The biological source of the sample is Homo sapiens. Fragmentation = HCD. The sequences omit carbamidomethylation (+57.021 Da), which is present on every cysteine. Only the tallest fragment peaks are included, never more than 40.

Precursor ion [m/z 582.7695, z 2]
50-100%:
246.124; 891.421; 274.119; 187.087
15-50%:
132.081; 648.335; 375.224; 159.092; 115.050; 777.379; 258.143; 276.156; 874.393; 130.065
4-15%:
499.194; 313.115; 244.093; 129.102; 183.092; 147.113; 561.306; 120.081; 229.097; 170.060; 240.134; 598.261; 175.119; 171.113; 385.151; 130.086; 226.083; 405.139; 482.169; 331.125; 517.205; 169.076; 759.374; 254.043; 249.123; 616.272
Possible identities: {"SWNESWVEK": "almost certain, 99%"}
Modifications: none
Monoisotopic mass: 1163.5247 Da
Error: -0.2 ppm
Intensity explained: 66%
Bond coverage: 7 of 8
Protein match: Serine incorporator 1 (SERINC1, Q9NRX5)
Protein positions: 177-185
Stretches of unproven order: S1-W2
Fragment annotation:
- 129.102: y1-H2O
- 130.086: y1-NH3
- 147.113: y1
- 159.092: imm(W)
- 226.083: internal NE-H2O
- 244.093: internal NE
- 246.124: a2
- 258.143: y2-H2O
- 274.119: b2
- 276.156: y2
- 313.115: internal NES-H2O
- 331.125: internal NES
- 375.224: y3
- 499.194: b4-H2O
- 517.205: b4
- 561.306: y4
- 648.335: y5
- 759.374: y6-H2O
- 777.379: y6
- 874.393: y7-NH3
- 891.421: y7